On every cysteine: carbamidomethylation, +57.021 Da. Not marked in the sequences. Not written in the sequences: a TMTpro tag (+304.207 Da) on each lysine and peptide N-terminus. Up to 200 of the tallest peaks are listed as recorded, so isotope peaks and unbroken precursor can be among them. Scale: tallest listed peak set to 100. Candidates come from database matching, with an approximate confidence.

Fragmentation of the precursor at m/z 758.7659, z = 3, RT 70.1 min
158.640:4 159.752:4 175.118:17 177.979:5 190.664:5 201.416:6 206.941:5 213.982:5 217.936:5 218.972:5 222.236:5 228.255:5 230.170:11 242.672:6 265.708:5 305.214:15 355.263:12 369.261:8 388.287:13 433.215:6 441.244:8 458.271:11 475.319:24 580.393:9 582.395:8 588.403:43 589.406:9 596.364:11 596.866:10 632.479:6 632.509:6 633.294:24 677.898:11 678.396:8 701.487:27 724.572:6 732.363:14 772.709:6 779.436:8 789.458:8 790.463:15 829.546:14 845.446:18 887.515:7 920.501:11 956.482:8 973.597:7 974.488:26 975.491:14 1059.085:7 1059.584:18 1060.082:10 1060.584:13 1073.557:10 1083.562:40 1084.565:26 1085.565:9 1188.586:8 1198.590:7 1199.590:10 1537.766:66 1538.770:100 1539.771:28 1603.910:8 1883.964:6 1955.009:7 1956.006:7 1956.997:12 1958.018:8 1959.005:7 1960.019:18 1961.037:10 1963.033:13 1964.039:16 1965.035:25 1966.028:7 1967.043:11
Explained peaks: 175.118 -> y1+ | 458.271 -> y4+ | 789.458 -> y7+ | 920.501 -> y8+ | 1083.562 -> y9+ | 1198.590 -> y10+ | 1537.766 -> y13+ | 369.261 -> b1++ | 596.364 -> b5++ | 677.898 -> b6++ | 441.244 -> y4-NH3+ | 305.214 -> tag ion | 596.866 -> b5++ M+1 | 678.396 -> b6++ M+1 | 1084.565 -> y9+ M+1 | 1085.565 -> y9+ M+2 | 1199.590 -> y10+ M+1 | 1538.770 -> y13+ M+1 | 1539.771 -> y13+ M+2
Peptide: KPLEDYMALFPSVR
Estimated probability: 0.99
Alternatives: none found
Mods: only the fixed ones | Calculated mass: 2273.2739 Da | Matched intensity: 39% | Bonds covered: 7 of 13 | From protein: Polypeptide N-acetylgalactosaminyltransferase 10 (GALNT10, Q86SR1) | Protein positions: 194-207 | Protein's organism: Homo sapiens | Neutral mass: 2273.276 Da

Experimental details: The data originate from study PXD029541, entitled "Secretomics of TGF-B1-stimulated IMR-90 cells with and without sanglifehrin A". Sample species: Homo sapiens. The sample: strain: IMR-90; material: lung fibroblast culture supernatant (secretome); method: TMT multiplexed, Orbitrap Fusion Lumos; extract: tryptic peptides. For digestion, trypsin was used.